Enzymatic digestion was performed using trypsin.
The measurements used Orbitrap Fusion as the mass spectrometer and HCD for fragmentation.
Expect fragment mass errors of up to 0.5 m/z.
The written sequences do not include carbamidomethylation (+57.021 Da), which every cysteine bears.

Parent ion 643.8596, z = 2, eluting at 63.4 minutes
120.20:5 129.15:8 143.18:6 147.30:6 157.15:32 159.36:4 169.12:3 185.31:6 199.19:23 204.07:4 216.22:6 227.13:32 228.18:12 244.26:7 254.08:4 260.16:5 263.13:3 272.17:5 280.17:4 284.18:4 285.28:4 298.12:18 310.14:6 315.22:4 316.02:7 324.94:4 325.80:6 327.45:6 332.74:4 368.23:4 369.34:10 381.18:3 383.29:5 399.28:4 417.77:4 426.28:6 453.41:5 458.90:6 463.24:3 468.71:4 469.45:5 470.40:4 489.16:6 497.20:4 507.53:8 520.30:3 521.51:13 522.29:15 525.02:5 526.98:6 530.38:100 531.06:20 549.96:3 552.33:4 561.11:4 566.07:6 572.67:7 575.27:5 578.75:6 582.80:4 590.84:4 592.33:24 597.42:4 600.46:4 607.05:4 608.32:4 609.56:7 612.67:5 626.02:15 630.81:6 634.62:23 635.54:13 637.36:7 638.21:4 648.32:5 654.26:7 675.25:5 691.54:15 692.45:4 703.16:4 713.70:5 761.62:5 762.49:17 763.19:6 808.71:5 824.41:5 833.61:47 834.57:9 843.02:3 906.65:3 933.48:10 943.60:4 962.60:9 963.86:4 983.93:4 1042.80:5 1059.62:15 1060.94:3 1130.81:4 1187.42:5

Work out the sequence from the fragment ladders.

The precursor at m/z 643.8596 with charge 2+ has a neutral mass of 1285.705 Da.

Starting from water plus a proton (19.018), the y series reads from the C-terminus:
y1 147.30: +128.28 = K/Q
y2 260.16: +112.86 = L/I
y? 592.33: +332.17 = residues not identified by this step
y? 691.54: +99.21 = V
y? 762.49: +70.95 = A
y? 833.61: +71.12 = A
y? 962.60: +128.99 = E
y? 1059.62: +97.02 = P
From the end of the y ladder to the whole peptide (MH+): 227.09 = a mass that would fit A + R, or K/Q + V, or L/I + N

b series | from N-terminus | start H+ (1.007):
b? 157.15: +156.14 = a mass that would fit R, or G + V
b? 228.18: +71.03 = A

Result: <156.14>APEAAV<332.17>L(K/Q), incomplete where a mass is shown. I and L are not distinguished.

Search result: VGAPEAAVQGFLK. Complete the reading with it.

VG accounts for the 156.14 gap (calc. 156.090).
QGF accounts for the 332.17 gap (calc. 332.148).
Whole peptide: calculated 1285.703 Da, measured 1285.705.

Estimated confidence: near certain, 99%
Peak assignments: y1 147.30, y2 260.16, y5 592.33, y6 691.54, y7 762.49, y8 833.61, y9 962.60, y10 1059.62, y10++ 530.38, b2 157.15, b3 228.18, y10-H2O++ 521.51, a5 426.28, imm(F) 120.20, y6 iso1 692.45, y8 iso1 834.57